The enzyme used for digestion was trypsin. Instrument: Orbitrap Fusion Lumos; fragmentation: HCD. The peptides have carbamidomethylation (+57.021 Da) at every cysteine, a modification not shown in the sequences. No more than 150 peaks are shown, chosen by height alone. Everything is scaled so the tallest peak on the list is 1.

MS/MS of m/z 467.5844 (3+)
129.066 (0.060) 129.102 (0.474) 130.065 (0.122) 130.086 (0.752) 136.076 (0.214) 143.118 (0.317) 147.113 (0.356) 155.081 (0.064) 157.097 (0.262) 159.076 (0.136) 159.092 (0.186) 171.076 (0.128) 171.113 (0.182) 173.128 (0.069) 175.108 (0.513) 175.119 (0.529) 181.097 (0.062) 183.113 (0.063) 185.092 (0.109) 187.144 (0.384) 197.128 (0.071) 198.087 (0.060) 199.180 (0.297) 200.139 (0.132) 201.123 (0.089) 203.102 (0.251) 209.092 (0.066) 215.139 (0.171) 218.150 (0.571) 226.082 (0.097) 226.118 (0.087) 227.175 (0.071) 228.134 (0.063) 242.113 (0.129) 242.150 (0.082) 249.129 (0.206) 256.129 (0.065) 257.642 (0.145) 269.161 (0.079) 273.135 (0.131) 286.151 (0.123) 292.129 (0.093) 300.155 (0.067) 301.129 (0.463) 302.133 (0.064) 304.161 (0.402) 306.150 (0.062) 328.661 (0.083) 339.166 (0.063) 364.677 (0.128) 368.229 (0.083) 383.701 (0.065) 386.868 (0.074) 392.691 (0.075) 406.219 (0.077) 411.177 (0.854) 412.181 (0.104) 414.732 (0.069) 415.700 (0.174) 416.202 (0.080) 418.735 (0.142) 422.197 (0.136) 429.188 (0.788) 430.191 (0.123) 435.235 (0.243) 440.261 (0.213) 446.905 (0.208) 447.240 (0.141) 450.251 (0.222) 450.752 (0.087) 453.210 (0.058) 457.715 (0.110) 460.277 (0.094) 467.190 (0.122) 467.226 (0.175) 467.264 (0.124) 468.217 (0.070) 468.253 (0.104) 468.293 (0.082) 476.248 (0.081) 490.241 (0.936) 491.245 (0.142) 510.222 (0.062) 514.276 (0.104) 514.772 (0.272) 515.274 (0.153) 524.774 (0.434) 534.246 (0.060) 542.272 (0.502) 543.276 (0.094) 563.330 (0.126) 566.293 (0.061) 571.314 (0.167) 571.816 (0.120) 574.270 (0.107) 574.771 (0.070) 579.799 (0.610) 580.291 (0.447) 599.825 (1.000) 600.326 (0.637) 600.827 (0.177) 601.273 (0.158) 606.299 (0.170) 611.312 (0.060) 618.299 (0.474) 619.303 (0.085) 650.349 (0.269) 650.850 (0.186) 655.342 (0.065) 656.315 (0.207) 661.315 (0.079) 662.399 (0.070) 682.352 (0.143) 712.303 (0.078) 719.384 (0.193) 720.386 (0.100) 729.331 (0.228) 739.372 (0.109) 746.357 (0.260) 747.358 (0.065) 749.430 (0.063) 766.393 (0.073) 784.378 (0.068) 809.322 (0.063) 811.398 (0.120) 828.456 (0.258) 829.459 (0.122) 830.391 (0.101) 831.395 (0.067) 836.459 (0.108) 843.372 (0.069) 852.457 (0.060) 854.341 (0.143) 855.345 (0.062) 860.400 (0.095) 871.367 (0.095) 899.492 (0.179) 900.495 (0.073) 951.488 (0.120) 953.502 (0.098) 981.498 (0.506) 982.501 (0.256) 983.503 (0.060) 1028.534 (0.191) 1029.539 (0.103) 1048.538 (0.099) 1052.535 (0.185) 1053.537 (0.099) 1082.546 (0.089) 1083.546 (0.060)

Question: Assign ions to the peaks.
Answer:
147.11 y1 +K
218.15 y2 +A
460.28 y4 +LE
828.46 y7 +PRD
414.73 y7++
899.49 y8 +A
450.25 y8++
1028.53 y9 +E
514.77 y9++
571.31 y10++ +L
599.83 y11++ +G
650.35 y12++ +T
203.10 b2 +TT
129.10 y1-H2O
130.09 y1-NH3
200.14 y2-H2O
201.12 y2-NH3
406.22 y7-NH3++
185.09 b2-H2O
242.11 b3-H2O
175.11 a2
300.16 internal GLE
611.31 internal PRDLE
682.35 internal PRDLEA
450.75 y8++ iso1
515.27 y9++ iso1
571.82 y10++ iso1
600.33 y11++ iso1
600.83 y11++ iso2
650.85 y12++ iso1
829.46 y7 iso1
900.50 y8 iso1
1029.54 y9 iso1

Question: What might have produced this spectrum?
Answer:
  TTGLEAPRDLEAK (99%)

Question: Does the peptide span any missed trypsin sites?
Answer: Missed cleavages: 1; C-terminal to R8.

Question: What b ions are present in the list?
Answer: b2.

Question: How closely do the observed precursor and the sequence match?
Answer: Theory gives m/z 467.5842; the error is then +0.5 ppm.